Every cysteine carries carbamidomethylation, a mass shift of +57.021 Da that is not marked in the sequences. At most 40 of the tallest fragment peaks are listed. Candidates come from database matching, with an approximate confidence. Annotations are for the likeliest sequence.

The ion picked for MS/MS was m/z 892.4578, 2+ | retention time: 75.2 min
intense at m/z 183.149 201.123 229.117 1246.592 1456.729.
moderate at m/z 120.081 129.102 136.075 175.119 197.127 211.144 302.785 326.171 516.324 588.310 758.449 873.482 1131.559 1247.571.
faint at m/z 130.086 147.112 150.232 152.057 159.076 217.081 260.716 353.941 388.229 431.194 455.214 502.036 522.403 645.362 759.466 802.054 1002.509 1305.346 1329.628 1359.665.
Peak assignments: y1 +K (147.112); y4 +NVR (516.324); y5 +E (645.362); y6 +L (758.449); y7 +D (873.482); y8 +E (1002.509); y9 +E (1131.559); y10 +D (1246.592); y11 +L (1359.665); y12 +P (1456.729); b2 +VE (229.117); y1-H2O (129.102); y1-NH3 (130.086); a2 (201.123); int(PL-CO) (183.149); int(VP) (197.127); int(PL) (211.144); int(EVP) (326.171); int(PLDE) (455.214)
Proposed sequence: VEVPLDEEDLENVRK, 0.99
Modified residues: none
Calculated mass: 1782.9000 Da
Precursor mass error: +0.6 ppm
Share of listed intensity explained: 72%
Cleavages seen: 11 of 14
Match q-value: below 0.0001
From protein: Exported amino acid deaminase (PMI2149, B4F1F9)
Observed mass: 1782.901 Da
Order not shown by the fragments: V1-E2, N12-R14

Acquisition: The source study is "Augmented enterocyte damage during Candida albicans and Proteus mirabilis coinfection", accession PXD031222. The study covers Candida albicans and Proteus mirabilis HI4320. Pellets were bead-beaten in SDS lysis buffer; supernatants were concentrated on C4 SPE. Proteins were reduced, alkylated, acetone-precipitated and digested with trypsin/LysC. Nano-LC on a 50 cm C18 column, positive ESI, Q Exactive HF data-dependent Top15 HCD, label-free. The sample: strain: HI4320; medium: KBM cell culture medium; treatment: none (unconditioned medium); time: 5 h. Protease used: trypsin. The mass spectrometer was Q Exactive HF.